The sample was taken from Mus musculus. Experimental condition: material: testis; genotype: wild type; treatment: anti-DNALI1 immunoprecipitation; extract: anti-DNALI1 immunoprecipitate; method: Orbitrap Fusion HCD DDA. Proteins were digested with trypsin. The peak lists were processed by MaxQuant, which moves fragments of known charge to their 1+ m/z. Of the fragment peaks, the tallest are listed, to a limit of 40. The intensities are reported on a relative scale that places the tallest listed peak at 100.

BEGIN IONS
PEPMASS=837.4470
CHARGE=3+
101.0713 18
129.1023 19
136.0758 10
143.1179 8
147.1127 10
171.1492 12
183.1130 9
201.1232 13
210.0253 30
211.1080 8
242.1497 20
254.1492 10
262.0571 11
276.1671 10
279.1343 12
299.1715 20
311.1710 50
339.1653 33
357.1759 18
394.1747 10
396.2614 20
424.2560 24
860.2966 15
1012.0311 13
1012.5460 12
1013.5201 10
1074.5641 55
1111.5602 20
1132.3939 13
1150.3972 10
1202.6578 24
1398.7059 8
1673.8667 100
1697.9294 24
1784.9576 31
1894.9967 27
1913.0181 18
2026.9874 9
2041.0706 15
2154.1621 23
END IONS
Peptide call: EVQLQQSGPELVKPGASVK(+27.99)ISC(+57.02)K - doubtful; alternatively EVQLQQSGPELVKPGASVK(+27.99)LSC(+57.02)K - doubtful; alternatively EVQLQQSGPELVKPGAS(+27.99)VKISC(+57.02)K - doubtful
Observed mass: 2509.319 Da
Fragment assignments (best match): immonium Q = 101.07 | y1-H2O = 129.10 | y1 = 147.11 | a2 = 201.12 | b2-H2O = 211.11 | internal QL = 242.15 | b3-H2O = 339.17 | b3 = 357.18 | y3 = 394.17 | y19-H2O²⁺ = 1012.03 | y10 = 1074.56 | y11 = 1202.66 | y16 = 1697.93 | y17 = 1784.96 | y18-H2O = 1895.00 | y18 = 1913.02 | y19 = 2041.07 | y20 = 2154.16